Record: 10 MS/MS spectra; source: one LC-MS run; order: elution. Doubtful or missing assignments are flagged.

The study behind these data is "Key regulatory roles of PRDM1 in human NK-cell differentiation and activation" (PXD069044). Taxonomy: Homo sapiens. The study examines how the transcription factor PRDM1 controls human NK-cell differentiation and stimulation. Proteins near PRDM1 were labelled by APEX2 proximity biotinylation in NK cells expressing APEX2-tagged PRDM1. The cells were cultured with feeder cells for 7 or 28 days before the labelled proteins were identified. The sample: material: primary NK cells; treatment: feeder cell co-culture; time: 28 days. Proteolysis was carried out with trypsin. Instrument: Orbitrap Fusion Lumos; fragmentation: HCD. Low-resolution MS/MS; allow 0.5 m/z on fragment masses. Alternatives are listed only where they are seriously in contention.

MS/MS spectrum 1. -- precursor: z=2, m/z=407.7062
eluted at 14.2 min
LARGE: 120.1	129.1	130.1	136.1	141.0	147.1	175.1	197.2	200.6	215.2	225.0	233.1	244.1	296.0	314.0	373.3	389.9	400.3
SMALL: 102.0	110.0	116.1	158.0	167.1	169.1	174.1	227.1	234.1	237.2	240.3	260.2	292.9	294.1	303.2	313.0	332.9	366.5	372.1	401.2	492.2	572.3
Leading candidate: ELGDPAGR, almost certain
Calculated mass: 813.3981 Da | Mass error: -0.3 ppm | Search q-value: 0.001 | Protein: Lck-interacting transmembrane adapter 1 (LIME1, Q9H400) | Protein positions: 259-266 | Organism: Homo sapiens
Ions assigned: y1 +R (175.1); y3 +AG (303.2); y4 +P (400.3); y4++ (200.6); y6 +GD (572.3); y1-NH3 (158.0); b2-H2O (225.0); a1 (102.0); a2 (215.2); y4 iso1 (401.2)

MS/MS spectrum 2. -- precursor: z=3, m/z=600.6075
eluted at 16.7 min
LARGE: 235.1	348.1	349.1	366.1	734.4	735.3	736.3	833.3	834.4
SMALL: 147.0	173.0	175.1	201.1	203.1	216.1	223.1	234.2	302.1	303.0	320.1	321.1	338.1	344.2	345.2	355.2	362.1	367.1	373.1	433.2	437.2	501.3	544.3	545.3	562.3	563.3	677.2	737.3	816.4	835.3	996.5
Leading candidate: none found

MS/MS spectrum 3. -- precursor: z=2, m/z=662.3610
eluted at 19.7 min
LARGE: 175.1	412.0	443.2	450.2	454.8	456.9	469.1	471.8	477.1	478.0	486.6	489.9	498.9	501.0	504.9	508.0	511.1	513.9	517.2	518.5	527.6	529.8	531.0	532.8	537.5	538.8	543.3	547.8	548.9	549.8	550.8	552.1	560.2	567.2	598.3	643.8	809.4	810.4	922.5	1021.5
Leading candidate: SSQVLGLQQHAR, highly likely
Calculated mass: 1322.7055 Da | Mass error: +1.5 ppm | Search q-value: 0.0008 | Protein: Protein THEMIS2 (THEMIS2, Q5TEJ8) | Protein positions: 574-585 | Organism: Homo sapiens
Ions assigned: y7 (809.4); y8 +L (922.5); y9 +V (1021.5); y1 or b2 (175.1); y7 iso1 (810.4)

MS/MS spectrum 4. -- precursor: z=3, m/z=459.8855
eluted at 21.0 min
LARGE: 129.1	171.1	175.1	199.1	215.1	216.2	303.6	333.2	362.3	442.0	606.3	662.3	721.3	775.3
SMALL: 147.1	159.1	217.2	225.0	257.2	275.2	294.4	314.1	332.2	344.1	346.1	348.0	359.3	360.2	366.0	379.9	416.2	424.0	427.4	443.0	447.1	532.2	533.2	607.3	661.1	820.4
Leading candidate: GKASPFEEDQNR, highly likely
Calculated mass: 1376.6321 Da | Mass error: +1.9 ppm | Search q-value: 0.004 | Protein: Pumilio homolog 2 (PUM2, Q8TB72) | Protein positions: 133-144 | Organism: Homo sapiens
Ions assigned: y1 +R (175.1); y4 +DQN (532.2); b3 +GKA (257.2); b3++ (129.1); b4 +S (344.1); b7++ +PFE (359.3); y11++ or y5 (661.1)

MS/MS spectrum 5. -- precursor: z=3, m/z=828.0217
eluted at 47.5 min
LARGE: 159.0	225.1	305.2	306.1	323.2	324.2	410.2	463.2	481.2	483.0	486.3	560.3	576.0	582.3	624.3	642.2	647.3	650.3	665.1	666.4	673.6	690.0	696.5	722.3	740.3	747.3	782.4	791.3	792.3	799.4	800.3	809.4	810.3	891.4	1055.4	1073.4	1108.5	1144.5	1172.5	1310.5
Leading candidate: RPIGSWEC(+57.02)SVC(+57.02)C(+57.02)VSNNAEDNK, more likely than not
Ions assigned: y6 (690.0); y8 +SN (891.4); y11 +C(+57.02)C(+57.02)V (1310.5); b9 (1073.4); b10 +V (1172.5); y12-H2O++ (696.5); b7-NH3 (809.4); y10++ or y5 (576.0); y13-NH3++ or y13-H2O++ (740.3); imm(W) (159.0)

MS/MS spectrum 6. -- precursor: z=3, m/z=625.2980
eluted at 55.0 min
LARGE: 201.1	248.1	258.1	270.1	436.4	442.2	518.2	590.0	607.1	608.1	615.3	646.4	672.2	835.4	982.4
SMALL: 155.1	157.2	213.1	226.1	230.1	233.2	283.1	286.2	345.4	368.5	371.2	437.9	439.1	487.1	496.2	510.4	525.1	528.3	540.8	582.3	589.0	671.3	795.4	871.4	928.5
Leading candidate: SC(+57.02)PC(+57.02)LAQEGPQGDLLTK, highly likely
Calculated mass: 1872.8710 Da | Mass error: +0.6 ppm | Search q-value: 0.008 | Protein: Granulysin (GNLY, P22749) | Protein positions: 42-58 | Organism: Homo sapiens
Ions assigned: y6 (646.4); y8 +PQ (871.4); y8++ (436.4); y9 +G (928.5); b4-H2O (487.1); b6-H2O (671.3); b2-H2O or y2-H2O (230.1); y2 or b2 (248.1)

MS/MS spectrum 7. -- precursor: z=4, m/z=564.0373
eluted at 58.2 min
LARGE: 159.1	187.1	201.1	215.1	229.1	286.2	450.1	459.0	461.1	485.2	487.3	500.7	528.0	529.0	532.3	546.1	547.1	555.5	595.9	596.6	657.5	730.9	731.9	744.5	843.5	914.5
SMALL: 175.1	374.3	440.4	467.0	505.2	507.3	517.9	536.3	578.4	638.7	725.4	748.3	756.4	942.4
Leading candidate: RFPRPVYC(+57.02)NLC(+57.02)ESSIGLGK, highly likely
Calculated mass: 2252.1194 Da | Mass error: +0.3 ppm | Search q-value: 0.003 | Protein: Diacylglycerol kinase alpha (DGKA, P23743) | Protein positions: 212-230 | Organism: Homo sapiens
Ions assigned: y3++ +LGK (159.1); y4 +G (374.3); y5 +I (487.3); y10++ (532.3); b3++ +RFP (201.1); b7++ (459.0); b9++ +C(+57.02)N (595.9); b2-H2O (286.2); a6 (725.4)

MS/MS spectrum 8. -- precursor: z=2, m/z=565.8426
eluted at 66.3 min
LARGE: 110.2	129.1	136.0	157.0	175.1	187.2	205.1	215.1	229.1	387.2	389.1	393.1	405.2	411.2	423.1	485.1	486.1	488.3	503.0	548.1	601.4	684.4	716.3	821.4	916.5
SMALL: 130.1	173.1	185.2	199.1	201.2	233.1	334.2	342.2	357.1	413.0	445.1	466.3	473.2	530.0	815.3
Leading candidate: LTTVDIVTLR, almost certain
Calculated mass: 1129.6707 Da | Mass error: -0.0 ppm | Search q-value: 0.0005 | Protein: Interleukin-2 receptor subunit beta (IL2RB, P14784) | Protein positions: 98-107 | Organism: Homo sapiens
Ions assigned: y1 +R (175.1); y3 +TL (389.1); y4 +V (488.3); y5 +I (601.4); y6 +D (716.3); y7 +V (815.3); y8 +T (916.5); b2 +LT (215.1); y1-H2O (157.0); a2 (187.2); a4 (387.2)

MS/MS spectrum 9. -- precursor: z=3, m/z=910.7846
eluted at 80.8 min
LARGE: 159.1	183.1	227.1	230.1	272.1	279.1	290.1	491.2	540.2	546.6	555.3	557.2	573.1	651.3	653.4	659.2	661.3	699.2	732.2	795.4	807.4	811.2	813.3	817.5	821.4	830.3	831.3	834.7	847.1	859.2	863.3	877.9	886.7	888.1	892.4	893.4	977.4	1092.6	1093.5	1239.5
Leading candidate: unassigned

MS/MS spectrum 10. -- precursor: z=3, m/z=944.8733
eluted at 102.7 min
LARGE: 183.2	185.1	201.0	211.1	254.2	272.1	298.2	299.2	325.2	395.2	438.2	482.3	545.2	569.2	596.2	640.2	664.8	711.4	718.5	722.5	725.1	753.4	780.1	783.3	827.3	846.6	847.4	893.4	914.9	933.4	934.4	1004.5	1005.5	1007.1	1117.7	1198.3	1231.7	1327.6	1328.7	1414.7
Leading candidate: ATVLASPLLASPLLASPLLASPVSAESTR, highly likely
Calculated mass: 2831.6008 Da | Mass error: -1.0 ppm | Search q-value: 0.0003 | Protein: Isoform PML-3 of Protein PML (PML, P29590-9) | Protein positions: 593-621 | Organism: Homo sapiens
Ions assigned: y9 (933.4); y10 +A (1004.5); y11 +L (1117.7); y13 +PL (1327.6); y14 +S (1414.7); b3 +ATV (272.1); b7 (640.2); b19++ (914.9); b5-H2O (438.2); b8 or b16++ (753.4); y9 iso1 (934.4); y10 iso1 (1005.5); y13 iso1 (1328.7)